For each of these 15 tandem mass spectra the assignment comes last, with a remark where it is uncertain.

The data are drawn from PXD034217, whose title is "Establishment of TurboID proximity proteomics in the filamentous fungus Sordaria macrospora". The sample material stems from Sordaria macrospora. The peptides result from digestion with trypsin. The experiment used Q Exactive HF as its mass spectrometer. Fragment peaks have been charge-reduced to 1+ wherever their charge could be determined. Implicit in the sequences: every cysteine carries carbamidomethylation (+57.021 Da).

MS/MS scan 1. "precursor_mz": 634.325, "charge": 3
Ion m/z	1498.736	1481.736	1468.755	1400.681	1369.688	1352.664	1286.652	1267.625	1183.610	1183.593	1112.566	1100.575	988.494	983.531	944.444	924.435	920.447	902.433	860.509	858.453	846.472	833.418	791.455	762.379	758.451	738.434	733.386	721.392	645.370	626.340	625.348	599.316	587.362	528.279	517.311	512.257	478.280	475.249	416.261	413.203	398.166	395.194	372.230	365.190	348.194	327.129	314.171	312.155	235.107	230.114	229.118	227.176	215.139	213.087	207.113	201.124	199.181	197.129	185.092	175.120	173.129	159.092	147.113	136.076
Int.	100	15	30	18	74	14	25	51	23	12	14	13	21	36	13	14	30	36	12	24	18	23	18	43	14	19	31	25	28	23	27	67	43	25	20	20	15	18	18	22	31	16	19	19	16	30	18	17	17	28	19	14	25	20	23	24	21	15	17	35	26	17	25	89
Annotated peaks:
ion	m/z
y(1)	175.12
y(4)	416.26
y(5)	517.31
y(6)	645.37
y(7)	758.45
b(3)	365.19
b(4)	478.28
b(5)	625.35
b(6)	738.43
b(6)-NH3	721.39
b(13)-H2O++	762.38
Candidates:
- HNILFICDEIQTGIAR at M+1, 0.65

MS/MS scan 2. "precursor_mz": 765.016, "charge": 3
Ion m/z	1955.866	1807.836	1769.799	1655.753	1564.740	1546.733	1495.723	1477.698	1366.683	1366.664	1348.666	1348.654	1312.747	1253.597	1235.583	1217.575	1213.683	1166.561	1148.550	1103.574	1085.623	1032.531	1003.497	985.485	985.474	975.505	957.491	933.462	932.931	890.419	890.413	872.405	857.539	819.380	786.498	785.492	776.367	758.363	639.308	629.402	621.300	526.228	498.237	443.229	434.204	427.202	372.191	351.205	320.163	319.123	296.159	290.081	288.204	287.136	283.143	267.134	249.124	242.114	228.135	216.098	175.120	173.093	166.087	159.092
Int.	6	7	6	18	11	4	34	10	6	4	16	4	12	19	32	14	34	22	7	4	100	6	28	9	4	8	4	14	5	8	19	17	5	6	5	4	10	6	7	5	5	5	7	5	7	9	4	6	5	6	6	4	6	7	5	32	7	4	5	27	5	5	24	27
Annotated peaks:
ion	m/z
y(1)	166.09
y(2)	267.13
b(5)	526.23
b(6)	639.31
b(6)++	320.16
b(7)	776.37
b(8)	890.41
b(9)	1003.50
b(10)	1166.56
b(11)	1253.60
b(12)	1366.68
b(13)	1495.72
b(14)	1655.75
b(17)	1955.87
y(2)-H2O	249.12
y(5)-H2O	434.20
b(6)-H2O	621.30
b(7)-H2O	758.36
b(8)-H2O	872.41
b(9)-H2O	985.49
b(10)-H2O	1148.55
b(11)-H2O	1235.58
b(12)-H2O	1348.67
b(13)-H2O	1477.70
b(14)-H2O++	819.38
a(9)	975.51
AT internal	173.09
NL internal	228.14
GGAT internal	287.14
EC internal	290.08
W immonium	159.09
Candidates:
- ETSHALHNLYSLECWGGATF, 0.99

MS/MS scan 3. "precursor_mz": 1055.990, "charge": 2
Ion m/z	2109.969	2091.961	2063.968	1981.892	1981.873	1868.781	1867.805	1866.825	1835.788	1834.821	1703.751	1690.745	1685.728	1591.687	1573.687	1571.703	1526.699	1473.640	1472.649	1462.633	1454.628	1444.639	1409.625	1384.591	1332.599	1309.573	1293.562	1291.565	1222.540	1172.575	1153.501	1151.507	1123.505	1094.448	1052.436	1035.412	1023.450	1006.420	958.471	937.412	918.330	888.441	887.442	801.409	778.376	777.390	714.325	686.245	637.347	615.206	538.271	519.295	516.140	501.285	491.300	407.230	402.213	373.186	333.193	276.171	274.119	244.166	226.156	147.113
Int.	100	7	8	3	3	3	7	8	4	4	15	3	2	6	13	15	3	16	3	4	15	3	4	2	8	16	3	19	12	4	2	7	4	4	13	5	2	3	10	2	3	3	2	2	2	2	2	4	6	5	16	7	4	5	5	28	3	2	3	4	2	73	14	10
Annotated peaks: no ion series assigned
Candidates: no peptide assigned

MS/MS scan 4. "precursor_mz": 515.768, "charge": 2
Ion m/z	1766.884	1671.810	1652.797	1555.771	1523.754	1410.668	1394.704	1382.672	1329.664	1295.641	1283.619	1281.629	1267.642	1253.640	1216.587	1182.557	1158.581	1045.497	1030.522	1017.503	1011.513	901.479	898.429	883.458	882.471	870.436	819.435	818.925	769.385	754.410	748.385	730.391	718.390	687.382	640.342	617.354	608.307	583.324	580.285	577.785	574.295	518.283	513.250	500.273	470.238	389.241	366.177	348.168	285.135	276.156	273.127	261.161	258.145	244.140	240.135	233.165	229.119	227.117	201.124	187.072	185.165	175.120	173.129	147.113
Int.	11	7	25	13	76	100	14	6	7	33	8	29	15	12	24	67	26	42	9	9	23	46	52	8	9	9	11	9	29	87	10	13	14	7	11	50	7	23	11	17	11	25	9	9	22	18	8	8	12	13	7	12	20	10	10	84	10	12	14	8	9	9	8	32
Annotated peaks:
ion	m/z
y(1)	147.11
y(2)	276.16
y(3)	389.24
y(4)	518.28
y(5)	617.35
y(6)	754.41
y(7)	901.48
b(4)	513.25
y(2)-H2O	258.15
y(4)-H2O	500.27
precursor	1030.52
HVE-H2O internal	348.17
HVE internal	366.18
Candidates:
- EFHVELEK, 0.99

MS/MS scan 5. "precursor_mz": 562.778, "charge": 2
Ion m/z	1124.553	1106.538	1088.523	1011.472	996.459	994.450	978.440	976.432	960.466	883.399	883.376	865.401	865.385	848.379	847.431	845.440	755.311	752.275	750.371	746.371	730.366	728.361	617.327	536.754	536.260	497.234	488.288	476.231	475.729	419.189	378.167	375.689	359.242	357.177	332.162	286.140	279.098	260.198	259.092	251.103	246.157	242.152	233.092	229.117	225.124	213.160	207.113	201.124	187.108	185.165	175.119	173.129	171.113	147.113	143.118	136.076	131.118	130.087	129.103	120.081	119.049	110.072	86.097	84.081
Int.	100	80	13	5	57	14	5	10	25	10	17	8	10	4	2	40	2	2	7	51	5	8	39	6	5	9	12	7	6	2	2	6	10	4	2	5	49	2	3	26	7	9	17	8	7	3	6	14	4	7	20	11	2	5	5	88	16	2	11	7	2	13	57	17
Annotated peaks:
ion	m/z
y(1)	147.11
y(2)	260.20
y(7)	883.40
y(8)	1011.47
b(2)	242.15
b(3)	357.18
b(6)	752.28
b(8)	978.44
y(1)-H2O	129.10
y(1)-NH3	130.09
y(6)-H2O	750.37
y(6)-H2O++	375.69
y(7)-H2O	865.40
y(8)-NH3	994.45
y(8)-H2O++	497.23
b(2)-NH3	225.12
precursor	1124.55
K-NH3 immonium	84.08
L/I immonium	86.10
Candidates:
- LQDEEVILK with a calcium ion in place of two protons (+37.947 Da); the site is not settled, 0.75

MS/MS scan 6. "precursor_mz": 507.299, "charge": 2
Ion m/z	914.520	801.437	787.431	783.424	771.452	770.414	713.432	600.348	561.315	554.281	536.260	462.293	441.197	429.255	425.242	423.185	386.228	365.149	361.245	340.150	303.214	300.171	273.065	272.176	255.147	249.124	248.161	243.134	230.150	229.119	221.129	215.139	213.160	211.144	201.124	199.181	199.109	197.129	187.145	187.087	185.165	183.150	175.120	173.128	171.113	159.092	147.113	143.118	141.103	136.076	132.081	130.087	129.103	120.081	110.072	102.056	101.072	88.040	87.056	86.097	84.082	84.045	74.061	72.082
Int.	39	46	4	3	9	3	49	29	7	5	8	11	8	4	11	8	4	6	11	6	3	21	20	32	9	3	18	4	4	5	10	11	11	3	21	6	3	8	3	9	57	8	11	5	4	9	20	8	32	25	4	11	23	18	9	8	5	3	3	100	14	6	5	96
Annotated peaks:
ion	m/z
y(1)	175.12
y(2)	272.18
y(5)	600.35
y(6)	713.43
b(2)	300.17
y(2)-NH3	255.15
Q-NH3 immonium	84.05
L/I immonium	86.10
Q immonium	101.07
W immonium	159.09
Candidates:
- LWISQIPR at M+1, 0.90

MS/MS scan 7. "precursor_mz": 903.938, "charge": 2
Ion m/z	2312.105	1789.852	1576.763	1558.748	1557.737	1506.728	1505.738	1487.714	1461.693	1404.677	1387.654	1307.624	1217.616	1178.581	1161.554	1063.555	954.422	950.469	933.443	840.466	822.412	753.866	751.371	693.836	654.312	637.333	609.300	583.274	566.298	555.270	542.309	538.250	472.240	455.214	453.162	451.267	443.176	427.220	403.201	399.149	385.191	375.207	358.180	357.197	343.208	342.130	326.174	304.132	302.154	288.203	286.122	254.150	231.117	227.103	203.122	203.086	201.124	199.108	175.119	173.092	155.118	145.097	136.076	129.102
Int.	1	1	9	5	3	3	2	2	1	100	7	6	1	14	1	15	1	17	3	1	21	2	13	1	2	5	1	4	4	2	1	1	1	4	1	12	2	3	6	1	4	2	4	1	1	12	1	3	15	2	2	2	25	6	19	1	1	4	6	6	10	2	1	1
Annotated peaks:
ion	m/z
y(1)	175.12
y(2)	288.20
y(3)	451.27
y(4)	566.30
y(5)	637.33
y(6)	751.37
y(7)	822.41
y(8)	950.47
y(9)	1063.56
y(10)	1178.58
y(11)	1307.62
y(11)++	654.31
y(12)	1404.68
y(13)	1505.74
y(14)	1576.76
b(2)	231.12
b(3)	302.15
b(4)	403.20
y(8)-NH3	933.44
y(10)-NH3	1161.55
y(12)-NH3	1387.65
y(12)-H2O++	693.84
y(13)-H2O	1487.71
y(14)-H2O	1558.75
b(4)-H2O	385.19
a(2)	203.12
a(4)	375.21
AT-CO internal	145.10
AT internal	173.09
TP internal	199.11
MA internal	203.09
PE internal	227.10
MAT-H2O internal	286.12
MAT internal	304.13
PED internal	342.13
TPED internal	443.18
PEDL internal	455.21
PEDLQ internal	583.27
Y immonium	136.08
Candidates:
- VMATPEDLQANADYIR, 0.99

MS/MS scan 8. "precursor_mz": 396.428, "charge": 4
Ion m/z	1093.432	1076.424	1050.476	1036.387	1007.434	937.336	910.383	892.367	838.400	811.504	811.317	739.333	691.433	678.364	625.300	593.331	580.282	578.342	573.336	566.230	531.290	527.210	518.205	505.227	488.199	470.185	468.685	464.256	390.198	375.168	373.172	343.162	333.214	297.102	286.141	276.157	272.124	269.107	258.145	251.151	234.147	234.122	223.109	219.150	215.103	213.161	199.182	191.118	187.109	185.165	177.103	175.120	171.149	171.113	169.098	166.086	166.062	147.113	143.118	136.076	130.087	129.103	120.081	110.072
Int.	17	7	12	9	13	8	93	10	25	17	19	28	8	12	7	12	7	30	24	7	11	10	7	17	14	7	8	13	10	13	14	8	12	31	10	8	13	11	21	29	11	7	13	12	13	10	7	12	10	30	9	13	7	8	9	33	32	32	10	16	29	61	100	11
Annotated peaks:
ion	m/z
y(1)	147.11
y(2)	276.16
y(3)	390.20
y(4)	505.23
y(9)++	527.21
b(2)	215.10
b(8)	910.38
b(9)	1007.43
y(1)-H2O	129.10
y(1)-NH3	130.09
y(2)-H2O	258.15
y(3)-NH3	373.17
y(4)-NH3	488.20
y(9)-NH3	1036.39
y(9)-H2O++	518.21
b(8)-H2O	892.37
a(2)	187.11
Candidates:
- VDTTLVQDPADNEK + a calcium ion in place of two protons (+37.947 Da) (site open), 0.90

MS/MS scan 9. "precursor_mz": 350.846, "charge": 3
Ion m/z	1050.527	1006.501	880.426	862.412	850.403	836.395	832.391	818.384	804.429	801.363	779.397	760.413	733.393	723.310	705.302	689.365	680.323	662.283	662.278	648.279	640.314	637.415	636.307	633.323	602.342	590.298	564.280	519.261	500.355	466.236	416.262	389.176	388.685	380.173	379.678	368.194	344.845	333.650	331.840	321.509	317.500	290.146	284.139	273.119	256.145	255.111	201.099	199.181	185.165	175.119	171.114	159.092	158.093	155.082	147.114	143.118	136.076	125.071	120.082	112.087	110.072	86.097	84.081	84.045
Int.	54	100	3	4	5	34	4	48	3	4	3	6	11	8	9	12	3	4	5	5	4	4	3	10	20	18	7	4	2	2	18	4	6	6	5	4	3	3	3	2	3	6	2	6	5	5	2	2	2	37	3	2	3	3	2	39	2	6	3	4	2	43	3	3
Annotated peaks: no ion series assigned
Candidates: no peptide assigned

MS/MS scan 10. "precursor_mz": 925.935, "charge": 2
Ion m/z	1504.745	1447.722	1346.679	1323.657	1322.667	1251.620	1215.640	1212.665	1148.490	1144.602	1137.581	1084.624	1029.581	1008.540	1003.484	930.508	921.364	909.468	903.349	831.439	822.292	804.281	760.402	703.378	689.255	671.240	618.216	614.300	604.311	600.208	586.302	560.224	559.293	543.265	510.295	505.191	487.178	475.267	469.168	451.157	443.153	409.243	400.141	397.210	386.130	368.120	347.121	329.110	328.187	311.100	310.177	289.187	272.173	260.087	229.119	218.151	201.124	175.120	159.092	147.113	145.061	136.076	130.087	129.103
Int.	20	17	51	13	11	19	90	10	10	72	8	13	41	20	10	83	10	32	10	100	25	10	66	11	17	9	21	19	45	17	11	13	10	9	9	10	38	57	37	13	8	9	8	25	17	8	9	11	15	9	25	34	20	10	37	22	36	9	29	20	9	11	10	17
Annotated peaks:
ion	m/z
y(1)	147.11
y(2)	218.15
y(3)	289.19
y(4)	475.27
y(5)	604.31
y(6)	703.38
y(7)	760.40
y(8)	831.44
y(9)	930.51
y(10)	1029.58
y(11)	1144.60
y(12)	1215.64
y(13)	1346.68
y(14)	1447.72
y(15)	1504.75
b(3)	260.09
b(4)	347.12
b(6)	505.19
b(9)	822.29
b(10)	921.36
b(13)	1148.49
y(1)-H2O	129.10
y(1)-NH3	130.09
y(2)-NH3	201.12
y(5)-H2O	586.30
b(4)-H2O	329.11
b(5)-H2O	386.13
b(6)-H2O	487.18
b(7)-H2O	618.22
b(8)-H2O	689.26
b(9)-H2O	804.28
b(10)-H2O	903.35
GS internal	145.06
VE internal	229.12
W immonium	159.09
Candidates:
- SN[Deamidated]GSGTMADVVAGVEWAAK, 0.98

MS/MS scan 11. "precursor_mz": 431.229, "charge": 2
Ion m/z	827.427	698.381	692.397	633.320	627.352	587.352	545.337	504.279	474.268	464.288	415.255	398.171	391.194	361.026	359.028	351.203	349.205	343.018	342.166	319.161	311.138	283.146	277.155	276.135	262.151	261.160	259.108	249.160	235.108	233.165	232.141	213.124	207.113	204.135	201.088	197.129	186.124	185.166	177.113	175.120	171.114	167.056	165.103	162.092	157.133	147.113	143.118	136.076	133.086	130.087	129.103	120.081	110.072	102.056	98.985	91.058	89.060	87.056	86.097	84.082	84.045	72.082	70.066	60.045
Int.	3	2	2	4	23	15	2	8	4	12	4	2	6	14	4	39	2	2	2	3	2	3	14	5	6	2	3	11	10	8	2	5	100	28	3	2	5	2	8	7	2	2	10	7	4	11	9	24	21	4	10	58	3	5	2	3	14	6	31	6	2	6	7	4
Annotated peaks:
ion	m/z
y(1)	147.11
y(2)	204.14
y(3)	351.20
y(4)	464.29
y(5)	627.35
b(2)	235.11
b(3)	398.17
y(1)-H2O	129.10
y(1)-NH3	130.09
y(2)-H2O	186.12
a(1)	60.05
a(2)	207.11
LF-CO internal	233.17
YL-CO internal	249.16
LF internal	261.16
YL internal	277.16
FY-CO internal	283.15
FY internal	311.14
K-NH3 immonium	84.08
L/I immonium	86.10
F immonium	120.08
Y immonium	136.08
Candidates:
- SFYLFGK, 0.98

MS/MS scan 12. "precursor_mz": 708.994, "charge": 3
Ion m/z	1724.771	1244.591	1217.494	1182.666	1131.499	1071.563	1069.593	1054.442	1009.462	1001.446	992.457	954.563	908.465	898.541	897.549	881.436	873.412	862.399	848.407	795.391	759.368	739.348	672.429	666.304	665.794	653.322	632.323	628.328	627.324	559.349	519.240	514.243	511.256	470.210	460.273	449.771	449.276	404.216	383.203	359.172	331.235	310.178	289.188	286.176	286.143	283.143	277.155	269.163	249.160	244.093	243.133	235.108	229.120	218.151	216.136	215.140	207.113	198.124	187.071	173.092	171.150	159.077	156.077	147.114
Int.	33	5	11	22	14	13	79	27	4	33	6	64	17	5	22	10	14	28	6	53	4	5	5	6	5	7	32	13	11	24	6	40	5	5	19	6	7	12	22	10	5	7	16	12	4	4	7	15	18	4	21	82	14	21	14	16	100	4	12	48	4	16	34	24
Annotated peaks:
ion	m/z
y(1)	147.11
y(2)	218.15
y(3)	289.19
y(4)	404.22
y(5)	519.24
y(6)	632.32
y(7)	795.39
y(8)	908.47
y(15)++	862.40
b(2)	187.07
b(10)	1054.44
b(11)	1217.49
b(12)++	665.79
a(2)	159.08
Candidates:
- DASKPEAGFEYLYLDDAAK with a sodium ion in place of a proton (+21.982 Da) (unlocalised), 0.90

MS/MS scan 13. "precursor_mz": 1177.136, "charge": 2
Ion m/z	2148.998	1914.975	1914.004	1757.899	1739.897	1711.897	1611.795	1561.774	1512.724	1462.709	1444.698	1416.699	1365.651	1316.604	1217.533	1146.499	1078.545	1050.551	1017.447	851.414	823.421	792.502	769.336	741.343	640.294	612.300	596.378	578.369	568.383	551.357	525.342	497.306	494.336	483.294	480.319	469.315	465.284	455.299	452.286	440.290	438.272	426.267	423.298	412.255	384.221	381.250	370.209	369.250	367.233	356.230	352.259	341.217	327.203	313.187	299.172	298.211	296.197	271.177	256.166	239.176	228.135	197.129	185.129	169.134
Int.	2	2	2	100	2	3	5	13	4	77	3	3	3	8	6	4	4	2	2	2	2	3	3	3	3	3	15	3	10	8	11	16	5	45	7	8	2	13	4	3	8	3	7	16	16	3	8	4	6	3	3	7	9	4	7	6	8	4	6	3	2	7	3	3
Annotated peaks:
ion	m/z
y(7)	851.41
y(10)	1078.55
y(13)	1365.65
y(14)	1462.71
y(15)	1561.77
y(17)	1757.90
y(19)	1914.00
b(2)	185.13
b(3)	298.21
b(4)	369.25
b(5)	440.29
b(6)	497.31
b(7)	596.38
b(9)	792.50
y(14)-H2O	1444.70
y(17)-H2O	1739.90
b(7)-H2O	578.37
a(6)	469.32
a(7)	568.38
VP-CO internal	169.13
VP internal	197.13
AGV internal	228.14
AIA internal	256.17
VPV internal	296.20
AAGV internal	299.17
IAAG internal	313.19
AIAA internal	327.20
Candidates:
- LAIAAGVPVVPGTEGAVET[Formyl]FEAVK, 0.15
- LAIAAGVPVVPGT[Formyl]EGAVETFEAVK, 0.15
Too few site-determining ions to place the modification firmly.

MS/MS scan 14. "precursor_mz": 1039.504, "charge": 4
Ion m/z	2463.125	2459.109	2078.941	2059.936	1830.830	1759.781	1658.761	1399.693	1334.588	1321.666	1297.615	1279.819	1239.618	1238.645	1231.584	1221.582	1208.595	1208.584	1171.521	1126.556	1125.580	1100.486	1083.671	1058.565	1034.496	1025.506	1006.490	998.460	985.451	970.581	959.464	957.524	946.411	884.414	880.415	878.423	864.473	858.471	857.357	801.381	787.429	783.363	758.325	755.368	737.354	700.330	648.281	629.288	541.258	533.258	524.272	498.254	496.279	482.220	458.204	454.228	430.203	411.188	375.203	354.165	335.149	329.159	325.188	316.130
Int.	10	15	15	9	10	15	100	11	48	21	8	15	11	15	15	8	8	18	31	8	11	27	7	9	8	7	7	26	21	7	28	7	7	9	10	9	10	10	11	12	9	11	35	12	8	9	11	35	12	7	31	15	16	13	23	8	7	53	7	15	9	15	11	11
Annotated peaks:
ion	m/z
y(2)	335.15
y(3)	482.22
y(4)	629.29
y(5)	758.33
y(7)	985.45
y(8)	1100.49
y(9)	1171.52
y(10)	1334.59
y(13)	1658.76
y(14)	1759.78
y(14)++	880.42
y(15)	1830.83
y(21)	2459.11
b(3)	329.16
b(4)	458.20
b(7)	755.37
b(8)	884.41
b(9)	998.46
b(11)	1208.60
b(12)	1321.67
y(21)-NH3++	1221.58
b(7)-H2O	737.35
WE internal	316.13
NPI internal	325.19
IFN internal	375.20
ENPI internal	454.23
PATVE internal	498.25
PTVEN internal	541.26
Candidates:
- AAWEPTVENPIIFNLPATVEMATPNIYADQVEFFCR at M+1, 0.55
- AAWEPTVENPIIFN[Deamidated]LPATVEMATPNIYADQVEFFCR, 0.45
Deamidation and a 13C precursor both add about 1 Da.

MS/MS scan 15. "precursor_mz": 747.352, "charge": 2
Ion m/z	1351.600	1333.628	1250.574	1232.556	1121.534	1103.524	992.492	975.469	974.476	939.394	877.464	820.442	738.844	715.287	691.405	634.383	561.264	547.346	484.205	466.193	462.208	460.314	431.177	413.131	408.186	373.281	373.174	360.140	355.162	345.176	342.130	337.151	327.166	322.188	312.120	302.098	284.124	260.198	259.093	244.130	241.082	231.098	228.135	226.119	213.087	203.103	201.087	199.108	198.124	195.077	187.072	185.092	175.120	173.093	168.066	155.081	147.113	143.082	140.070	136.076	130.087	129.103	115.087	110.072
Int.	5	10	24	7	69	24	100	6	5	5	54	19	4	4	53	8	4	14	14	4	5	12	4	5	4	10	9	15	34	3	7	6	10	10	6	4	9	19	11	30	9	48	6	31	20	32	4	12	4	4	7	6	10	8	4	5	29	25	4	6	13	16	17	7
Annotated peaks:
ion	m/z
y(1)	147.11
y(2)	260.20
y(3)	373.28
y(4)	460.31
y(5)	547.35
y(6)	634.38
y(7)	691.41
y(8)	820.44
y(9)	877.46
y(10)	992.49
y(11)	1121.53
y(12)	1250.57
b(2)	143.08
b(3)	244.13
b(4)	373.17
y(1)-H2O	129.10
y(1)-NH3	130.09
y(10)-H2O	974.48
y(10)-NH3	975.47
y(11)-H2O	1103.52
y(12)-H2O	1232.56
b(3)-H2O	226.12
b(4)-H2O	355.16
b(5)-H2O	484.21
a(2)	115.09
a(4)	345.18
precursor-NH3++	738.84
AT-H2O internal	155.08
AT internal	173.09
GE internal	187.07
TE-CO internal	203.10
TE-H2O internal	213.09
TE internal	231.10
EE-H2O internal	241.08
EE internal	259.09
EN[Deamidated]G internal	302.10
TEE-H2O internal	342.13
TEE internal	360.14
ATEE internal	431.18
Candidates:
- AATEEN[Deamidated]GEGSSSLIK, 0.99